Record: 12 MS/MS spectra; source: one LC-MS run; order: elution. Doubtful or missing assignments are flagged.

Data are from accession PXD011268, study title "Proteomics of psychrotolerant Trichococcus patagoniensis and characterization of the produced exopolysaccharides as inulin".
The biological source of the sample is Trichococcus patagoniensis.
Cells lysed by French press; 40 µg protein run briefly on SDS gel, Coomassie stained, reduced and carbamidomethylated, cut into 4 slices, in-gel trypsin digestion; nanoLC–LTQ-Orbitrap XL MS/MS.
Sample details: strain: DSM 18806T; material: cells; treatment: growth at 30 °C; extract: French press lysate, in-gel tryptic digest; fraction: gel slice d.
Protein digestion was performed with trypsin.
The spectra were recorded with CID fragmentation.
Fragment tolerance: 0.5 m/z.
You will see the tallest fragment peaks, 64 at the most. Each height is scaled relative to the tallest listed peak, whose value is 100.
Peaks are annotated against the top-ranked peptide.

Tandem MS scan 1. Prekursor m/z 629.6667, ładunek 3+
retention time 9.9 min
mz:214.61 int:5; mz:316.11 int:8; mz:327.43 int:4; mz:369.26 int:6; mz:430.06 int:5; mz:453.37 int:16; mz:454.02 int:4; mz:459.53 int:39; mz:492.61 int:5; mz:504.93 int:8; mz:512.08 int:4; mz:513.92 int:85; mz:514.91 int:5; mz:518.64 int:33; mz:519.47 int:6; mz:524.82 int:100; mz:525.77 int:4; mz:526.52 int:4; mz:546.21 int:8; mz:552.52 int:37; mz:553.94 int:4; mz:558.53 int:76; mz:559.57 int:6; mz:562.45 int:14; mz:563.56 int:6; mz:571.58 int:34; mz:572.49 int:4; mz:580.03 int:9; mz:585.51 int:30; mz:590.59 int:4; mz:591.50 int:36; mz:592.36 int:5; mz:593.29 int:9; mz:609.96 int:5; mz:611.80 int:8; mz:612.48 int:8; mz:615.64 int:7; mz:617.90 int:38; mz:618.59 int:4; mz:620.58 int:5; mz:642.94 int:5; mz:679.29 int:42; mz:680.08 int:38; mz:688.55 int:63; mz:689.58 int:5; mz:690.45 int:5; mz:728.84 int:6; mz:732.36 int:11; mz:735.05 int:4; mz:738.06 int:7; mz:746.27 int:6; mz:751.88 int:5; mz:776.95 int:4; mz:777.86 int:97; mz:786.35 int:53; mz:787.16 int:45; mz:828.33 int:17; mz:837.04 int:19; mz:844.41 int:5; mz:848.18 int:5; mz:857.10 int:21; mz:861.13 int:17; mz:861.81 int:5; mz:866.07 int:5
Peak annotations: 513.92 y8++ | 571.58 y9++ +N[Deamidated] | 688.55 y11++ +PH | 738.06 y12++ +V | 786.35 y13++ +P | 524.82 y13+++ | 837.04 y14++ +T | 558.53 y14+++ | 591.50 y15+++ +V | 316.11 b3 +DVT | 746.27 b7 | 617.90 b11++ | 857.10 b15++ | 828.33 y14-H2O++ or y14-NH3++
Call: DVTPVPHN[Deamidated]GC[Carbamidomethyl]RPPKRR
Posterior probability: 0.98

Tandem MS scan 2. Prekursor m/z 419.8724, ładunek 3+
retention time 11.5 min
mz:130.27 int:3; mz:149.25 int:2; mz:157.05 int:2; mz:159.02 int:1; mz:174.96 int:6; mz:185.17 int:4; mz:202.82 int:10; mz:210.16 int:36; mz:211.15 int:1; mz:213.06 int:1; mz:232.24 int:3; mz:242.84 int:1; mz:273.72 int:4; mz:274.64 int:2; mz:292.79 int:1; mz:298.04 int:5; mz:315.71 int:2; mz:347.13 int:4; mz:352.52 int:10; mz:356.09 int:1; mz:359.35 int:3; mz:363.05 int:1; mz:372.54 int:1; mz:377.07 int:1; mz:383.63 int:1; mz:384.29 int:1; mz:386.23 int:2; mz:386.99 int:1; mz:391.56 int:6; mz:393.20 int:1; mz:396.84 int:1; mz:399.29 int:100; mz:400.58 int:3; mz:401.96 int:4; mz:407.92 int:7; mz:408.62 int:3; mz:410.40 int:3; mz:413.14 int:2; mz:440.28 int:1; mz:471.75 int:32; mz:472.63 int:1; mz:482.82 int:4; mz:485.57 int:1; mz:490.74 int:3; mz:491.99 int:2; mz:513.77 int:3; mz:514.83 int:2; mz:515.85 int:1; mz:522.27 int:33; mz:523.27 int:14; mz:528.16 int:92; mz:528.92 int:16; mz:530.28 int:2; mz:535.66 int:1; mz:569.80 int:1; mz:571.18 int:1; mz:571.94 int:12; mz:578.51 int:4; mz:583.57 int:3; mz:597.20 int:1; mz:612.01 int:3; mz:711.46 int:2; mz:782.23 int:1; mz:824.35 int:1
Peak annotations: 347.13 y3 +N[Deamidated]GR | 612.01 y5 +QH | 391.56 y7++ +AV | 471.75 y8++ +C[Carbamidomethyl] | 528.16 y9++ +I | 352.52 y9+++ | 202.82 b2 +TT | 513.77 b9++
Call: TTIC[Carbamidomethyl]AVQHN[Deamidated]GR
Posterior probability: 0.98

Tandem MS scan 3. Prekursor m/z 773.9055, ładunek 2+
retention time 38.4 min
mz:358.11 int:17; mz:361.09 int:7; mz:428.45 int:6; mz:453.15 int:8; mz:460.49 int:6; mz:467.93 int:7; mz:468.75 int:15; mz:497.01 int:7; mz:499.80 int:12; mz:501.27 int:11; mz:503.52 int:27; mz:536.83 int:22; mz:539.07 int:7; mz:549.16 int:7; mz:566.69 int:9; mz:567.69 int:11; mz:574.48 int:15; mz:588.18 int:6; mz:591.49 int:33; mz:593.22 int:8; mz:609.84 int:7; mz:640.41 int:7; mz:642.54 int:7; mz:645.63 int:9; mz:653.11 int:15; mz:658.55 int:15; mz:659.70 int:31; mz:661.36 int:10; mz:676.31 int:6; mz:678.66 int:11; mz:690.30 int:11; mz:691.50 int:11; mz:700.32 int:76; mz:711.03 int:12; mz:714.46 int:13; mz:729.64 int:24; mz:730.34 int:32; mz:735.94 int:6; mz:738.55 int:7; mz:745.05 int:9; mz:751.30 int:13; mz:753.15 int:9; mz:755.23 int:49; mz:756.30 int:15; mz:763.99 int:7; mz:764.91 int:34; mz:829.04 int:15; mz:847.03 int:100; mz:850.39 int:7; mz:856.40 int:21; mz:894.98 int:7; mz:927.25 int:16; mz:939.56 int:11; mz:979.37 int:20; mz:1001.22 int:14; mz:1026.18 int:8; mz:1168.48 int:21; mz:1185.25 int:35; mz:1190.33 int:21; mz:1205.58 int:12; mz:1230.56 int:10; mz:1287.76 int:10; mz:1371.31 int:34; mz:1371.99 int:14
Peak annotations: 361.09 y3 +GER | 591.49 y5 +ET | 690.30 y6 +V | 850.39 y7 +C[Carbamidomethyl] | 979.37 y8 +E | 1205.58 y10 +IL | 659.70 y11++ +I | 856.40 b7 | 549.16 b5-H2O | 1168.48 b10-NH3
Call: LNIILEC[Carbamidomethyl]VETGER at M+1
Posterior probability: 0.99

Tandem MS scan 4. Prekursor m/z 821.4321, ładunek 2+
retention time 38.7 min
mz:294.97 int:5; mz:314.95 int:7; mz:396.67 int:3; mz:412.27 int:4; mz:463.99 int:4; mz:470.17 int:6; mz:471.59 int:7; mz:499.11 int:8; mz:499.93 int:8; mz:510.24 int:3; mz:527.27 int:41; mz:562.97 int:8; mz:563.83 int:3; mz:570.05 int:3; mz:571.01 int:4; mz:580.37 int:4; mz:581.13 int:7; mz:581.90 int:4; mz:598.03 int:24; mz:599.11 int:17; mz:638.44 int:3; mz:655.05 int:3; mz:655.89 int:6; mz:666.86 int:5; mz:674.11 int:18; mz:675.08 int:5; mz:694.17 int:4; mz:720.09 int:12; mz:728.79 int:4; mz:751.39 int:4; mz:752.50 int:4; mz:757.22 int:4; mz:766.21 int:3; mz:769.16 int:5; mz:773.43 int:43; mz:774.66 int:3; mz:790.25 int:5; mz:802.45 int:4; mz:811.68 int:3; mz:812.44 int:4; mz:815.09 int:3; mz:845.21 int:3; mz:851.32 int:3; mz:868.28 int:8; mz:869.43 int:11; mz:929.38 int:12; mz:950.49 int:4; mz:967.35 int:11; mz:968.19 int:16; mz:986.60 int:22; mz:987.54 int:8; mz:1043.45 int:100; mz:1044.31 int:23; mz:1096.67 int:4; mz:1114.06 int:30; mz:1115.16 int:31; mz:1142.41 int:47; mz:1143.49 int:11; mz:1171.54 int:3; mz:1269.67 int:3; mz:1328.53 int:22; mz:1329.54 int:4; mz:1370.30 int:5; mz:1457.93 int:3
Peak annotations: 470.17 y4 | 527.27 y5 +G | 674.11 y6 +F | 773.43 y7 +V | 929.38 y9 +GV | 986.60 y10 +G | 1043.45 y11 +G | 1142.41 y12 +V | 1328.53 y13 +W | 728.79 y14++ +Q | 499.11 b4 | 598.03 b5 +V | 655.05 b6 +G | 769.16 b8 +GG | 868.28 b9 +V | 967.35 b10 +V | 1171.54 b12 +FG | 510.24 y5-NH3 | 562.97 y12-H2O++ | 294.97 b3-H2O | 581.13 b5-NH3 | 694.17 b7-H2O | 751.39 b8-H2O | 851.32 b9-NH3 | 570.05 a5 | 675.08 y6 iso1 | 987.54 y10 iso1 | 1044.31 y11 iso1 | 1143.49 y12 iso1 | 1329.54 y13 iso1
Call: SPQWVGGGVVFGPTPR at M+1
Posterior probability: 0.90

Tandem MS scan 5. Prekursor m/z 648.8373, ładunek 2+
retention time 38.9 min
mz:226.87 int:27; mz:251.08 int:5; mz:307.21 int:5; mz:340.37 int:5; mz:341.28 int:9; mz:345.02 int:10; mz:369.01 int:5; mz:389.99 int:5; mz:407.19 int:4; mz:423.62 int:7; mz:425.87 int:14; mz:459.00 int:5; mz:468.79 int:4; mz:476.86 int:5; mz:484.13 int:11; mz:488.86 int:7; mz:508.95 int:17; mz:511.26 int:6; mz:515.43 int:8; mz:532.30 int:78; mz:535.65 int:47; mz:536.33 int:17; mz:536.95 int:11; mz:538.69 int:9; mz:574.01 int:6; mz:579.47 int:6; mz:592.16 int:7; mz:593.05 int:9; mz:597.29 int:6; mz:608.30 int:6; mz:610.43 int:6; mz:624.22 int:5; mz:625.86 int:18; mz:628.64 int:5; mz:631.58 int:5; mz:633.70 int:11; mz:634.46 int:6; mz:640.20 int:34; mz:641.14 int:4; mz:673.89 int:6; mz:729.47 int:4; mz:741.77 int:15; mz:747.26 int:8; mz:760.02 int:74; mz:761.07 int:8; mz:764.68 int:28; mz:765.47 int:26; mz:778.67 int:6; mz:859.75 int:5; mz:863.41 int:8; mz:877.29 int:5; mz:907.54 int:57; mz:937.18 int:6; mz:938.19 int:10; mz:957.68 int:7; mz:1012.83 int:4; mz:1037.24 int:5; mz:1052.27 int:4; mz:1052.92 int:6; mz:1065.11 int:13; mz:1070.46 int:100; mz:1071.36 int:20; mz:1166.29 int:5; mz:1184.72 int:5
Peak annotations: 532.30 y5 | 760.02 y7 +DL | 907.54 y8 +F | 1070.46 y9 +Y | 535.65 y9++ | 592.16 y10++ +L | 226.87 b2 +IL | 389.99 b3 +Y | 536.95 b4 +F | 937.18 b8 | 1052.27 y9-H2O | 747.26 b6-H2O | 863.41 b7-NH3 | 624.22 a5 | 761.07 y7 iso1 | 1071.36 y9 iso1
Call: ILYFDLN[Deamidated]GQGR
Posterior probability: 0.90
Close rivals: ILYFDLNGQ[Deamidated]GR - 0.05
The fragments leave the site open.

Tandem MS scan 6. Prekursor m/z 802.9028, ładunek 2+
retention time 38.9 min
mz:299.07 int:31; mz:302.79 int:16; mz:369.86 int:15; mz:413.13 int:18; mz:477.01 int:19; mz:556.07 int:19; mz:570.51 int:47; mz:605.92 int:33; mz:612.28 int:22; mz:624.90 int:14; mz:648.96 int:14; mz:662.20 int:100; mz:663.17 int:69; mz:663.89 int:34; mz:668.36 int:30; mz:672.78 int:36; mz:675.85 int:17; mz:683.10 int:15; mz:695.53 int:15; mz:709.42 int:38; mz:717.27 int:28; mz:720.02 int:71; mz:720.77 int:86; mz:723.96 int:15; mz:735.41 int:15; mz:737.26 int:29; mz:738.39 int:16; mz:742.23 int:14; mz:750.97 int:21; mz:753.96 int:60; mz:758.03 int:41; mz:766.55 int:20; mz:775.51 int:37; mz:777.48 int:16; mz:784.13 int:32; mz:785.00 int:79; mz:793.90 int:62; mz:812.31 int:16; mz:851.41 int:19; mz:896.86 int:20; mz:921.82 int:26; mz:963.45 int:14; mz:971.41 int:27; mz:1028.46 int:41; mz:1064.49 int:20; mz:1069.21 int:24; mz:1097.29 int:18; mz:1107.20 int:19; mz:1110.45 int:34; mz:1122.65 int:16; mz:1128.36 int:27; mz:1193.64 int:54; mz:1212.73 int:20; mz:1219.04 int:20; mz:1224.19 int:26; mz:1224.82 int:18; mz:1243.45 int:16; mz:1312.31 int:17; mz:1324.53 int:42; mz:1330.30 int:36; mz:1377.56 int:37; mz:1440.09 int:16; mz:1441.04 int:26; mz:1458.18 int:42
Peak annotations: 851.41 y7 | 1122.65 y10 +EAA | 1193.64 y11 +A | 1377.56 y13 +AL | 299.07 b3 +VQA | 612.28 b6 +LAE | 683.10 b7 +A | 1324.53 b13 | 737.26 b8-NH3 | 793.90 p-H2O++ | 738.39 b8-NH3 iso1
Call: VQALAEAAREN[Deamidated]GLDF
Posterior probability: 0.90

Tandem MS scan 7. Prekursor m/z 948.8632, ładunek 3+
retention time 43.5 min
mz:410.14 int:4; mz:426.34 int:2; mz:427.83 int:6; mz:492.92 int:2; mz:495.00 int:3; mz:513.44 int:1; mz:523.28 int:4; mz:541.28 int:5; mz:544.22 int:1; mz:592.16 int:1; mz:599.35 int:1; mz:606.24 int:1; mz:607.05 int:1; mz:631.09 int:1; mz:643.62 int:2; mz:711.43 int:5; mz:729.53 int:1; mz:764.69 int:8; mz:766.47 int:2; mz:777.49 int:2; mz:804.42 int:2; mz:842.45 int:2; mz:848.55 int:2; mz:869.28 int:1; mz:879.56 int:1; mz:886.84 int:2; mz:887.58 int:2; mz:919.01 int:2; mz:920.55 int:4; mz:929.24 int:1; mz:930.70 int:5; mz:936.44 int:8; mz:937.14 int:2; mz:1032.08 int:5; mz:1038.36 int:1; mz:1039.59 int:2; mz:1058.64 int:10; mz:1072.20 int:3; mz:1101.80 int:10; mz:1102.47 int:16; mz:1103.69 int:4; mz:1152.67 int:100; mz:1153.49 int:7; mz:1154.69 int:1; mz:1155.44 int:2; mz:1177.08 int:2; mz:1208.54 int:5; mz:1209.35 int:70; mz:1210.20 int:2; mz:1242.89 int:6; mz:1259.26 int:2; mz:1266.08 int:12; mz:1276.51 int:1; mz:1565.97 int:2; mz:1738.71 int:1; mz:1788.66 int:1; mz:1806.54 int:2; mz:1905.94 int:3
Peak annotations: 1905.94 y18 | 1058.64 y20++ +PI | 1102.47 y21++ +S | 1152.67 y22++ +T | 1209.35 y23++ +I | 1266.08 y24++ +I | 886.84 y25+++ +Q | 541.28 b5 | 410.14 b4-H2O | 523.28 b5-H2O | 711.43 b7-H2O | 919.01 b18-H2O++
Call: EGQIITSPIVGVVYLSPTPDAKPYATK
Posterior probability: 0.90

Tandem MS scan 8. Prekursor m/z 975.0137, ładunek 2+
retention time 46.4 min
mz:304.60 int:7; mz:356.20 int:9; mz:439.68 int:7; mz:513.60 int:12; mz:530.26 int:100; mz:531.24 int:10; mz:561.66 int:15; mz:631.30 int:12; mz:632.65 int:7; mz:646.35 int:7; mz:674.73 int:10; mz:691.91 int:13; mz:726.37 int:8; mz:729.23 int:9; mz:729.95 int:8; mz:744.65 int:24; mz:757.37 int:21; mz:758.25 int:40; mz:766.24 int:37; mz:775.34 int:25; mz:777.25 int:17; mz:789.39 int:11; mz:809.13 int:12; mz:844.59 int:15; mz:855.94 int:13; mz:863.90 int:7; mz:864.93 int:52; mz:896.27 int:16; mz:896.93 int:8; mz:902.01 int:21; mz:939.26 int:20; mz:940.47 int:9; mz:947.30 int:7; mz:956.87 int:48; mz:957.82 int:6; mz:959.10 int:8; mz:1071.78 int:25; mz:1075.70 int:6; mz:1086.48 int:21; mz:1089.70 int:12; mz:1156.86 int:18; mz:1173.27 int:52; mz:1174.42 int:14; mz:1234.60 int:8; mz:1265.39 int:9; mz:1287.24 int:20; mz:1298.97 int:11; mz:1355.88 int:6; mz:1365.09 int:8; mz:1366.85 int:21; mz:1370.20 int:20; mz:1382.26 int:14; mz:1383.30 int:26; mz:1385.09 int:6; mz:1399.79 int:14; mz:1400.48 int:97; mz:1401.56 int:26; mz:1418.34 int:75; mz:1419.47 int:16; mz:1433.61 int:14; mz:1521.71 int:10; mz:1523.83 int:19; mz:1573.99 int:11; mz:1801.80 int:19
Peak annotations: 530.26 y4 | 631.30 y5 +T | 1086.48 y9 | 1173.27 y10 +S | 1433.61 y12 +FL | 775.34 b7 | 1089.70 b10 +SIN | 726.37 y6-H2O | 757.37 b7-H2O | 758.25 b7-NH3 | 531.24 y4 iso1 | 1174.42 y10 iso1
Call: LSNLSFLSINDLTPEER at M+1
Posterior probability: 0.99

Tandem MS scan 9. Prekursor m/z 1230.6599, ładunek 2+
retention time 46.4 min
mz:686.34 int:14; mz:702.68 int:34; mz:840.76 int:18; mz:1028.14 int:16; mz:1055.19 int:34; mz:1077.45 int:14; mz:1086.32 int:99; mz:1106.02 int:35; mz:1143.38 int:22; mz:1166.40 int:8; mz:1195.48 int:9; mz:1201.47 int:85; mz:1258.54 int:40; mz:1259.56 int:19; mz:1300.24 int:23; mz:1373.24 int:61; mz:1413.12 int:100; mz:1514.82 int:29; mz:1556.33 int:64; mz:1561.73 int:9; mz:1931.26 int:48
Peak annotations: 1086.32 y10 | 1201.47 y11 +D | 1300.24 y12 +V | 1514.82 y14 +TL | 1258.54 b11 | 1259.56 b11 iso1
Call: LYNQILAETLVDPETGEIIAEK at M+1
Posterior probability: 0.60

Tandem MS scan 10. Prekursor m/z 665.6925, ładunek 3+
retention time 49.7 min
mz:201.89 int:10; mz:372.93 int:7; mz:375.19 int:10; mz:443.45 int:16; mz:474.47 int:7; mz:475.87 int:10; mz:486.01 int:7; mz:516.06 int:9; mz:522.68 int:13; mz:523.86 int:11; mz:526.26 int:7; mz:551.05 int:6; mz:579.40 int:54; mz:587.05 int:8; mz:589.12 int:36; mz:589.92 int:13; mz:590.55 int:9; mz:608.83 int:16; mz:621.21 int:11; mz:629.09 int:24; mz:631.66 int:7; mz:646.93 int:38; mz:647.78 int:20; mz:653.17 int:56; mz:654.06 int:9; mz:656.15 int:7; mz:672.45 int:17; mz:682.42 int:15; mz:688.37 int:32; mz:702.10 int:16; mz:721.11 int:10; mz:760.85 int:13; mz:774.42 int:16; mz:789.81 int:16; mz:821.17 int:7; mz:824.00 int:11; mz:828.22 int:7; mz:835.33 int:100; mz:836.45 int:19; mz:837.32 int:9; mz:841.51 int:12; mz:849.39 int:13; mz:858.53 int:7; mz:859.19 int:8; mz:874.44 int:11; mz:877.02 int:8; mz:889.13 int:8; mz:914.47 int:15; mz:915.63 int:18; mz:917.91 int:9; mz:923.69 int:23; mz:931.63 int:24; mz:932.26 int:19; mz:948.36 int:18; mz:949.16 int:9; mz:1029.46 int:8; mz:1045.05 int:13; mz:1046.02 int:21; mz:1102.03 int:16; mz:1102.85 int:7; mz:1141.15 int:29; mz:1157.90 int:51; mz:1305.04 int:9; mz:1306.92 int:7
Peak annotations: 589.12 y5 | 688.37 y6 +V | 835.33 y7 +F | 948.36 y8 +I | 474.47 y8++ | 516.06 b4 | 629.09 b5 +L | 932.26 b8 +STD | 579.40 b10++ +II | 653.17 b11++ +F | 824.00 b14++ +VNQ | 923.69 b16++ +SL | 858.53 b15-H2O++ | 589.92 y5 iso1 | 836.45 y7 iso1 | 949.16 y8 iso1
Call: TWNNLSTDIIFVNQSLK at M+2
Posterior probability: 0.90

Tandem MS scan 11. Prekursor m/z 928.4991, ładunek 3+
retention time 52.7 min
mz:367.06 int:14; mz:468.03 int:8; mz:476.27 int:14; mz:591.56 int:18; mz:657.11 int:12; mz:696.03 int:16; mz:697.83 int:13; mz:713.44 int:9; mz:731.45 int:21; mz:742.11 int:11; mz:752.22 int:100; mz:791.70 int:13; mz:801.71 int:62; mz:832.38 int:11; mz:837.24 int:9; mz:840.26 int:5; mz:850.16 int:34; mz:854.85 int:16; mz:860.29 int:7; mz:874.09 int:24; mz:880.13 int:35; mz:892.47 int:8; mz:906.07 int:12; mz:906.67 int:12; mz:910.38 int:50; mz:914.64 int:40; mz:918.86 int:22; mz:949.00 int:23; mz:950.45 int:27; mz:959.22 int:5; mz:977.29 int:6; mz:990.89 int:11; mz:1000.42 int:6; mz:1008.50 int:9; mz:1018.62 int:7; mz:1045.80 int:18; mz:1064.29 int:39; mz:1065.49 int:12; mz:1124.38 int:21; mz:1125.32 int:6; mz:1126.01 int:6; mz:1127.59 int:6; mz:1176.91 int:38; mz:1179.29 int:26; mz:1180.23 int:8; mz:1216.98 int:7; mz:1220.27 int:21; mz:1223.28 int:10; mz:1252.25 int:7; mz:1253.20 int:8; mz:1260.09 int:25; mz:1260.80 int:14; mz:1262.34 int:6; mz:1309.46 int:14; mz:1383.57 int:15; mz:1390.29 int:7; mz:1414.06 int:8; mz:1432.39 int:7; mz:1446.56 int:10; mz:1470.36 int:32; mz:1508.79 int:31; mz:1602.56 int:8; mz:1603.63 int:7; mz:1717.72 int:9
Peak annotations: 1064.29 y9 | 1179.29 y10 +D | 731.45 y13++ +AIV | 1008.50 b9 | 1220.27 b11 +PD | 1390.29 b13 +VA | 752.22 b14++ +I | 1602.56 b15 +V | 801.71 b15++ | 1717.72 b16 +D | 1045.80 b19++ +PQF | 1176.91 b21++ +VY | 850.16 b16-H2O++ | 696.03 y12++ or b13++ | 1260.80 y23++ or b23-H2O++ | 1180.23 y10 iso1 | 1603.63 b15 iso1
Call: YPLADYALTPDVAIVDPQFVYSVPK at M+2
Posterior probability: 0.50

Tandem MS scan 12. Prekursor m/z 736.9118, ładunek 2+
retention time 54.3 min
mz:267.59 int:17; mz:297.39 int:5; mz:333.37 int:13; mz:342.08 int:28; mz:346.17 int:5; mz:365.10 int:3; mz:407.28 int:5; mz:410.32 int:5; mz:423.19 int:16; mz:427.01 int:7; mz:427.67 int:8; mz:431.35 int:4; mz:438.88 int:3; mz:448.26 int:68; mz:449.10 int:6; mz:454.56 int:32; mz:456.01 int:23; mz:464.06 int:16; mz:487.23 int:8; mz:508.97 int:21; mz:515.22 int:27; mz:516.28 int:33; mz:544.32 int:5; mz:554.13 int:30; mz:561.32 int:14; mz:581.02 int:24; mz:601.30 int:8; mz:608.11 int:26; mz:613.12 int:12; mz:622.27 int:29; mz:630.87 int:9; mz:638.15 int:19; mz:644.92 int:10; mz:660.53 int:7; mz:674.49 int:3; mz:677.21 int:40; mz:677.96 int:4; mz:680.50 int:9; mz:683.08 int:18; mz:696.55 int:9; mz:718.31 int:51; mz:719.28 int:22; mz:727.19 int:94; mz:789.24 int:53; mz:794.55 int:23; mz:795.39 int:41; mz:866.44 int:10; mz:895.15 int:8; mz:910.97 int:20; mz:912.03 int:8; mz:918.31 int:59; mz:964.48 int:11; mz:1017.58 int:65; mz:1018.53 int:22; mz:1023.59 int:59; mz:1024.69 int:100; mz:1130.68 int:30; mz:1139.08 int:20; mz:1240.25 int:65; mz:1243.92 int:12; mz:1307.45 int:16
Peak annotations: 448.26 y4 | 561.32 y5 +I | 674.49 y6 +I | 789.24 y7 +D | 918.31 y8 +E | 1017.58 y9 +V | 1130.68 y10 +I | 622.27 y11++ +L | 342.08 b3 +DLL | 554.13 b5 +IV | 683.08 b6 +E | 1024.69 b9 +DII | 544.32 y5-NH3 | 427.01 a4 | 727.19 p-H2O++ | 449.10 y4 iso1 | 1018.53 y9 iso1
Call: DLLIVEDIIDTGR at M+1
Posterior probability: 0.99